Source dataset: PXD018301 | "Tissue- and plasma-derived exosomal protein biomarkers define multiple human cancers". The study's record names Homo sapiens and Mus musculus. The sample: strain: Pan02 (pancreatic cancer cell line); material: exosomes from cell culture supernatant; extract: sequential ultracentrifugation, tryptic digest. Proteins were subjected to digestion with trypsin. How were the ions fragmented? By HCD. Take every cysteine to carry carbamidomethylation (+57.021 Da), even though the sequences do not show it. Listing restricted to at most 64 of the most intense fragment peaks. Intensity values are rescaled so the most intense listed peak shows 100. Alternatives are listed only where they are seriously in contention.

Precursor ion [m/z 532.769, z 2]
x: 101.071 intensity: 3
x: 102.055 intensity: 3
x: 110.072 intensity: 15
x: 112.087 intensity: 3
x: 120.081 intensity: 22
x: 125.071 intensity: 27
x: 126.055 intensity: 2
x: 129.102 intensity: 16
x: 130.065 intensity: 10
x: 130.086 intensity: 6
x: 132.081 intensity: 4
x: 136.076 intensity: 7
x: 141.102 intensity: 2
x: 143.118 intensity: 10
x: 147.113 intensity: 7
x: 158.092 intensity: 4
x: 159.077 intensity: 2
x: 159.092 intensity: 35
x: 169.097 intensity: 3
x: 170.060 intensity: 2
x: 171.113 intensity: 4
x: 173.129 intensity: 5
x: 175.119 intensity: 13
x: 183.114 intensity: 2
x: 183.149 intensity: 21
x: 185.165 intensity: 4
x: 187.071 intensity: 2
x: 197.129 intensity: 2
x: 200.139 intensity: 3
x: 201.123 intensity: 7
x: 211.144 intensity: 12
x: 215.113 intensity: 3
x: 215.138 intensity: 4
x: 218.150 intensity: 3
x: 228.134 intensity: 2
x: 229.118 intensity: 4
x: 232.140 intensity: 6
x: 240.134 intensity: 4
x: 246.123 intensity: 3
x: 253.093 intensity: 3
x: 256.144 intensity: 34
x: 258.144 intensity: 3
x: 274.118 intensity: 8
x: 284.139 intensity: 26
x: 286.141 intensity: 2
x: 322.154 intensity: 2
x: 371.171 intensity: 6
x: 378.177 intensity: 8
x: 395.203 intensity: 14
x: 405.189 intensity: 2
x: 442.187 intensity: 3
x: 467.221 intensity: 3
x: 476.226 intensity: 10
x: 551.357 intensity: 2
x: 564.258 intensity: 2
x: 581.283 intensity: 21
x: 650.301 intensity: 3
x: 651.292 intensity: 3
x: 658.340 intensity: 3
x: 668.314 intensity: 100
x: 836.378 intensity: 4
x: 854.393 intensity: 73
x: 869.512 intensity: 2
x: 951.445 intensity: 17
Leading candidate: LPWSWYGR
Reliability: 0.99
Alternative assignments: -
Elemental formula: C53H69N13O11
Cleavages seen: 7 of 7
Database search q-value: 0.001
Measured neutral mass: 1063.523 Da
Cleavage: one end was not made by the enzyme
Order not fixed by the main ion series: none
Interpreted peaks: 112.087 is imm(R-17); 136.076 is imm(Y); 158.092 is y1-17; 159.092 is imm(W); 175.119 is y1; 183.149 is a2; 211.144 is b2; 215.113 is y2-17; 232.140 is y2; 246.123 is internal WS-28; 256.144 is internal PW-28; 274.118 is internal WS; 284.139 is internal PW; 371.171 is internal PWS; 378.177 is y3-17; 395.203 is y3; 467.221 is y7-18^2; 476.226 is y7^2; 564.258 is y4-17; 581.283 is y4; 650.301 is y5-18; 651.292 is y5-17; 668.314 is y5; 836.378 is y6-18; 854.393 is y6; 951.445 is y7